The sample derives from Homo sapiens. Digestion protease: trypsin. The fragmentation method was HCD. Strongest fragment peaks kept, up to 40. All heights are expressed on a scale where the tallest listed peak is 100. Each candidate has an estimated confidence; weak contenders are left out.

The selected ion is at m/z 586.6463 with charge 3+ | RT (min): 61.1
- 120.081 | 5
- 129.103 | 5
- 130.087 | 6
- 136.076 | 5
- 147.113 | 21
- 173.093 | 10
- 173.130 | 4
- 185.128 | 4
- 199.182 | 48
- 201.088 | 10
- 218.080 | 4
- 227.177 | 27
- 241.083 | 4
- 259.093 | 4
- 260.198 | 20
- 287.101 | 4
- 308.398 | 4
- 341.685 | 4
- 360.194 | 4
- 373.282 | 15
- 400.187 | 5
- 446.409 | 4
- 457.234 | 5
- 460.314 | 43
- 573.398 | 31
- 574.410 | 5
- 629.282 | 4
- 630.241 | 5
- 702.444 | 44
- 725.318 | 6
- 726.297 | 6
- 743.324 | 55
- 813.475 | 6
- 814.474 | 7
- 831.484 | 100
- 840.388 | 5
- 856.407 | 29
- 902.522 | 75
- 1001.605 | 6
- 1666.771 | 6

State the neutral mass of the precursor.
That works out to 1756.917 Da: (m/z − 1.00728) × 3.

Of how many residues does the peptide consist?
Peptide length = 16 residues.

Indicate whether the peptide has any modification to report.
Yes. Modification(s): deamidation on N5.

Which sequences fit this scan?
- LLDDN[Deamidated]GNIAEELSILK	strong, 95%

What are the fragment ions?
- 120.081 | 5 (?)
- 129.103 | 5 (y1-H2O)
- 130.087 | 6 (y1-NH3)
- 136.076 | 5 (?)
- 147.113 | 21 (y1)
- 173.093 | 10 (int AE-CO)
- 173.130 | 4 (?)
- 185.128 | 4 (int IA)
- 199.182 | 48 (a2)
- 201.088 | 10 (int AE)
- 218.080 | 4 (?)
- 227.177 | 27 (b2)
- 241.083 | 4 (int EE-H2O)
- 259.093 | 4 (int EE)
- 260.198 | 20 (y2)
- 287.101 | 4 (int N[Deamidated]GN)
- 308.398 | 4 (?)
- 341.685 | 4 (?)
- 360.194 | 4 (?)
- 373.282 | 15 (y3)
- 400.187 | 5 (int N[Deamidated]GNI)
- 446.409 | 4 (?)
- 457.234 | 5 (b4)
- 460.314 | 43 (y4)
- 573.398 | 31 (y5)
- 574.410 | 5 (?)
- 629.282 | 4 (b6)
- 630.241 | 5 (?)
- 702.444 | 44 (y6)
- 725.318 | 6 (b7-H2O)
- 726.297 | 6 (b7-NH3)
- 743.324 | 55 (b7)
- 813.475 | 6 (y7-H2O)
- 814.474 | 7 (?)
- 831.484 | 100 (y7)
- 840.388 | 5 (?)
- 856.407 | 29 (b8)
- 902.522 | 75 (y8)
- 1001.605 | 6 (?)
- 1666.771 | 6 (?)

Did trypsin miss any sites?
Missed sites: 0.

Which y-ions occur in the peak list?
y1, y2, y3, y4, y5, y6, y7 and y8.

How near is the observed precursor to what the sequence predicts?
A theoretical m/z of 586.6438 puts the error at +4.3 ppm.